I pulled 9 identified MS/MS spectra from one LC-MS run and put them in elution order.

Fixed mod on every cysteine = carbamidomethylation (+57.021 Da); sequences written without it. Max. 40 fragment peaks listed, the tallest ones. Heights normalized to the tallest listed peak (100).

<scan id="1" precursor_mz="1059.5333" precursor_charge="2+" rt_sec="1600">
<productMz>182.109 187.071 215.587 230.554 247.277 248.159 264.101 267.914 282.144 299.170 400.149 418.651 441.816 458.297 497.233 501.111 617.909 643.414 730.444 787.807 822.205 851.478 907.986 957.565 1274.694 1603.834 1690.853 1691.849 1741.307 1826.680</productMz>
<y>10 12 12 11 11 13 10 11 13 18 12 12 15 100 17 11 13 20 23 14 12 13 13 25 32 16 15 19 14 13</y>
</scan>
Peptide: EGLQSSNQSETGGLSGKPLTK
Probability correct: 90%
Calculated mass: 2117.0600 Da
Precursor error: -3.8 ppm
Intensity explained: 61%
Cleavages seen: 9 of 20
Source protein: Dihydroorotate dehydrogenase (quinone) (pyrD, A5FHT2)
Protein's organism: Flavobacterium johnsoniae
Stretches of unproven order: E1-G2, L3-Q4, S6-Q8, S9-T11, G12-L14, G16-K17, P18-L19, T20-K21
Labelled peaks:
* 187.071 = b2
* 248.159 = y2
* 282.144 = b3-18
* 299.170 = internal-GLQ
* 458.297 = y4
* 497.233 = b5-18
* 643.414 = y6
* 730.444 = y7
* 957.565 = y10
* 1274.694 = y13
* 1603.834 = y16
* 1690.853 = y17
* 1691.849 = y17 isotope

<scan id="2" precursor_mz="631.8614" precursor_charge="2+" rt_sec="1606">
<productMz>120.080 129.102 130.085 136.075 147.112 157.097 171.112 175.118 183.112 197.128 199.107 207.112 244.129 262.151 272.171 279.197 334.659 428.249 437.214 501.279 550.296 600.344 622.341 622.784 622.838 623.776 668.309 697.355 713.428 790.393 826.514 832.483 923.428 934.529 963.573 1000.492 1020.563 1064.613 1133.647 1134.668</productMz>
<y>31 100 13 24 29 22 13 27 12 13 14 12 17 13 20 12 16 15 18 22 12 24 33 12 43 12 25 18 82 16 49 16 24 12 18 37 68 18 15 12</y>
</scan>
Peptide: TPTHIIVATPGR
Probability correct: 99%
Calculated mass: 1261.7143 Da
Precursor error: -4.8 ppm
Intensity explained: 31%
Cleavages seen: 8 of 11
Source protein: DEAD/DEAH box helicase domain protein (Fjoh_2850, A5FFZ1)
Protein's organism: Flavobacterium johnsoniae
Stretches of unproven order: T1-P2, A8-T9, P10-G11
Labelled peaks:
* 171.112 = a2
* 175.118 = y1
* 199.107 = b2
* 437.214 = b4
* 501.279 = y5
* 550.296 = b5
* 600.344 = y6
* 713.428 = y7
* 826.514 = y8
* 934.529 = b9
* 963.573 = y9
* 1064.613 = y10

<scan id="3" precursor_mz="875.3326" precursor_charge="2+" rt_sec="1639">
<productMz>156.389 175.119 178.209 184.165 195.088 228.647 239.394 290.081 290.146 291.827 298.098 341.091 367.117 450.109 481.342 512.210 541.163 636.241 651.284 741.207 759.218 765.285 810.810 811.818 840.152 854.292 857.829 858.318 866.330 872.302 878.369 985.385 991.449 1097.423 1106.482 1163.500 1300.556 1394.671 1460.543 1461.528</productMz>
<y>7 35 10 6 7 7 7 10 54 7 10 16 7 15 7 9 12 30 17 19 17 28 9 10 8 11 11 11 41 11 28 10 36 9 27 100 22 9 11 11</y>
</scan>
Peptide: ECCHGDLLECADDR
Probability correct: 99%
Calculated mass: 1748.6553 Da
Precursor error: -2.6 ppm
Intensity explained: 73%
Cleavages seen: 11 of 13
Stretches of unproven order: C10-D12
Labelled peaks:
* 175.119 = y1
* 195.088 = internal-HG
* 290.081 = b2
* 290.146 = y2
* 298.098 = internal-CH
* 450.109 = b3
* 636.241 = y5
* 741.207 = b6-18
* 759.218 = b6
* 765.285 = y6
* 810.810 = y13^2
* 854.292 = b7-18
* 866.330 = prec-18^2
* 872.302 = b7
* 878.369 = y7
* 985.385 = b8
* 991.449 = y8
* 1106.482 = y9
* 1163.500 = y10
* 1300.556 = y11

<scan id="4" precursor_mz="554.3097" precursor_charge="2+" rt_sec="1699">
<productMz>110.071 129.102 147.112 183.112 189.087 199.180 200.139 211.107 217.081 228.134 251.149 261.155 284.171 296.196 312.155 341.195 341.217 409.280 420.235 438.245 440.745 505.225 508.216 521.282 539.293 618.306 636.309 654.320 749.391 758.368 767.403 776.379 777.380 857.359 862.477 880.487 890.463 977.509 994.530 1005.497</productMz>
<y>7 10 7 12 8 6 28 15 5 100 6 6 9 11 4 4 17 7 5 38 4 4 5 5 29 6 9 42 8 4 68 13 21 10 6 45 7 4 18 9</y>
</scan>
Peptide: INILDTPGHK
Probability correct: 99%
Calculated mass: 1106.6084 Da
Precursor error: -3.2 ppm
Intensity explained: 77%
Cleavages seen: 9 of 9
Source protein: Peptide chain release factor 3 (prfC, A5FIJ7)
Protein's organism: Flavobacterium johnsoniae
Stretches of unproven order: none
Labelled peaks:
* 110.071 = H immonium
* 129.102 = y1-18
* 147.112 = y1
* 200.139 = a2
* 211.107 = b2-17
* 228.134 = b2
* 284.171 = y2
* 341.195 = y3
* 341.217 = b3
* 420.235 = y4-18
* 438.245 = y4
* 440.745 = y8^2
* 521.282 = y5-18
* 539.293 = y5
* 636.309 = y6-18
* 654.320 = y6
* 749.391 = y7-18
* 767.403 = y7
* 862.477 = y8-18
* 880.487 = y8
* 977.509 = y9-17
* 994.530 = y9
Probably co-isolated: DTIGTIDEGGK/2 at m/z 553.27, with b2 217.081, y3 261.155, y5 505.225, y6 618.306, y8 776.379

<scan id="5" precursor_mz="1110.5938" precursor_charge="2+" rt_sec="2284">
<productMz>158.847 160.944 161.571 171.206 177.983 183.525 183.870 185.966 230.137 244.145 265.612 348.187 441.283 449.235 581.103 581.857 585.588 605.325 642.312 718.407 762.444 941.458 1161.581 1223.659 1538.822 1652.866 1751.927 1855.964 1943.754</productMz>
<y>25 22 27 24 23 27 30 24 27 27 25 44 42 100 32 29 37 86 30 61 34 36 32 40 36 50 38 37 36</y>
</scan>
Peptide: LAQGVVDGEKYQTLLGVTGSGK
Probability correct: 90%
Calculated mass: 2219.1798 Da
Precursor error: -3.0 ppm
Intensity explained: 42%
Cleavages seen: 7 of 21
Source protein: UvrABC system protein B (uvrB, A5FHX1)
Protein's organism: Flavobacterium johnsoniae
Stretches of unproven order: L1-V5, D7-K10, Y11-L14, G16-V17, G19-K22
Labelled peaks:
* 348.187 = y4
* 449.235 = y5
* 605.325 = y7
* 718.407 = y8
* 1223.659 = y12
* 1652.866 = y16
* 1751.927 = y17
* 1855.964 = b18-17

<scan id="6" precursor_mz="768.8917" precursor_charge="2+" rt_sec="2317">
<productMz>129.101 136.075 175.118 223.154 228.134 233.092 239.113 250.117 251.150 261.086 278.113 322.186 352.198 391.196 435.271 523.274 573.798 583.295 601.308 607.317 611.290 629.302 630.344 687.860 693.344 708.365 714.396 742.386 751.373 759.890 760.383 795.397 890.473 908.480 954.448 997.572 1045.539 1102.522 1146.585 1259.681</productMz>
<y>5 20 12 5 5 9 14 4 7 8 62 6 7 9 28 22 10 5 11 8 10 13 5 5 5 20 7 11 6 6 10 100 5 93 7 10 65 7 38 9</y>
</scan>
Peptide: YNLTHLSTGDIFR
Probability correct: 99%
Calculated mass: 1535.7732 Da
Precursor error: -2.9 ppm
Intensity explained: 93%
Cleavages seen: 10 of 12
Source protein: Adenylate kinase (adk, A5FMV7)
Protein's organism: Flavobacterium johnsoniae
Stretches of unproven order: Y1-N2, G9-D10
Labelled peaks:
* 136.075 = Y immonium
* 175.118 = y1
* 223.154 = internal-HL-28
* 228.134 = internal-NL
* 239.113 = internal-TH
* 250.117 = a2
* 251.150 = internal-HL
* 261.086 = b2-17
* 278.113 = b2
* 322.186 = y2
* 352.198 = internal-LTH
* 391.196 = b3
* 435.271 = y3
* 523.274 = y9^2
* 573.798 = y10^2
* 601.308 = a5
* 607.317 = y5
* 611.290 = b5-18
* 629.302 = b5
* 630.344 = y11^2
* 708.365 = y6
* 714.396 = a6
* 742.386 = b6
* 759.890 = prec-18^2
* 760.383 = prec-17^2
* 795.397 = y7
* 890.473 = y8-18
* 908.480 = y8
* 1045.539 = y9
* 1102.522 = b10
* 1146.585 = y10
* 1259.681 = y11

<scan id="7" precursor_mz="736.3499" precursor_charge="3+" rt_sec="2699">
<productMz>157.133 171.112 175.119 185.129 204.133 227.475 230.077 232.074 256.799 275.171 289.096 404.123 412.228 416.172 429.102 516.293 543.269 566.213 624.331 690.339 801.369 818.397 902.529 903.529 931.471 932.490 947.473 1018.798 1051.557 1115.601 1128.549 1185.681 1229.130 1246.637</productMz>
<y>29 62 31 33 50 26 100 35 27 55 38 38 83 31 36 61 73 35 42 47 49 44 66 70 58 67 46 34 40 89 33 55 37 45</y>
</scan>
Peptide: VACQDATAQM[+15.9949]ALLQFMHAGK
Probability correct: 90%
Calculated mass: 2206.0333 Da
Precursor error: -2.5 ppm
Intensity explained: 41%
Cleavages seen: 9 of 19
Source protein: Aconitate hydratase A (Fjoh_1952, A5FII8)
Protein's organism: Flavobacterium johnsoniae
Stretches of unproven order: V1-A2, C3-M10, A11-L12, G19-K20
Labelled peaks:
* 171.112 = b2
* 204.133 = y2
* 275.171 = y3
* 404.123 = internal-CQD
* 412.228 = y4
* 416.172 = internal-FMH
* 543.269 = y5
* 690.339 = y6
* 801.369 = y7-17
* 818.397 = y7
* 931.471 = y8
* 1115.601 = y10

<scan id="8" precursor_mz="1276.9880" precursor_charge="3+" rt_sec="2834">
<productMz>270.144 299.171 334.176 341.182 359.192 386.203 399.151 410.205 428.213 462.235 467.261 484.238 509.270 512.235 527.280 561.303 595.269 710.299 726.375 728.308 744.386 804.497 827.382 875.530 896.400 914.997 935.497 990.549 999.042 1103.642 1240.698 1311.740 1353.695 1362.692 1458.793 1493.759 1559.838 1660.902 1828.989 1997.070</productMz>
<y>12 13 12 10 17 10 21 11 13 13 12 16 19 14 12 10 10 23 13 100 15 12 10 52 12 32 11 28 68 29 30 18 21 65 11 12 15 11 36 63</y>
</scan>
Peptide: GSITSVQAVYVPADDLTDPAPATTFAHLDATTVLSRK
Probability correct: 90%
Calculated mass: 3827.9581 Da
Precursor error: -4.2 ppm
Intensity explained: 74%
Cleavages seen: 15 of 36
Source protein: ATP synthase subunit beta (atpD, A5FLS1)
Protein's organism: Flavobacterium johnsoniae
Stretches of unproven order: G1-T4, S5-A8, Y10-V11, P12-D18, P19-A20, P21-A22, T31-K37
Labelled peaks:
* 270.144 = internal-PAT
* 299.171 = internal-VQA
* 334.176 = internal-AVY
* 341.182 = b4-18
* 359.192 = b4
* 386.203 = internal-SVQA
* 399.151 = internal-PADD
* 428.213 = b5-18
* 462.235 = internal-QAVY
* 512.235 = internal-PADDL
* 527.280 = b6-18
* 726.375 = b8-18
* 744.386 = b8
* 804.497 = y7
* 875.530 = y8
* 914.997 = y17^2
* 990.549 = y9
* 999.042 = y19^2
* 1103.642 = y10
* 1240.698 = y11
* 1311.740 = y12
* 1353.695 = y26-18^2
* 1362.692 = y26^2
* 1458.793 = y13
* 1493.759 = y28^2
* 1559.838 = y14
* 1660.902 = y15
* 1828.989 = y17
* 1997.070 = y19

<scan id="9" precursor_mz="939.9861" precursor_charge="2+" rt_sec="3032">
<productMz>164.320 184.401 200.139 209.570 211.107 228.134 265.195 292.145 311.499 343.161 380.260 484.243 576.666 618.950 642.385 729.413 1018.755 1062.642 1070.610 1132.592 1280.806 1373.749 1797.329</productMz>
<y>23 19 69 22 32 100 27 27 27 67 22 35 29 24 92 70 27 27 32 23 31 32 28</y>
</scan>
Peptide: NLDYTTTDLLSPLADVK
Probability correct: 90%
Calculated mass: 1877.9622 Da
Precursor error: -2.4 ppm
Intensity explained: 56%
Cleavages seen: 6 of 16
Source protein: Methyltransferase type 11 (Fjoh_1761, A5FJ23)
Protein's organism: Flavobacterium johnsoniae
Stretches of unproven order: N1-L2, D8-L10, P12-K17
Labelled peaks:
* 200.139 = a2
* 211.107 = b2-17
* 228.134 = b2
* 343.161 = b3
* 642.385 = y6
* 729.413 = y7
* 1070.610 = y10
* 1373.749 = y13

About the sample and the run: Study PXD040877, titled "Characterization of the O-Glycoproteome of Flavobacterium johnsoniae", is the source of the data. This one is from Flavobacterium johnsoniae UW101. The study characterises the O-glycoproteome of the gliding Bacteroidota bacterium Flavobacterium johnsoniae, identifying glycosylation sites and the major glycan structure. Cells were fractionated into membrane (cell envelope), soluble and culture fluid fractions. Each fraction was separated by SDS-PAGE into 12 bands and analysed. Sample conditions: strain: UW101; extract: SDS-PAGE gel bands, trypsin digest. The peptides result from digestion with trypsin. Spectrometer: Orbitrap Fusion Lumos.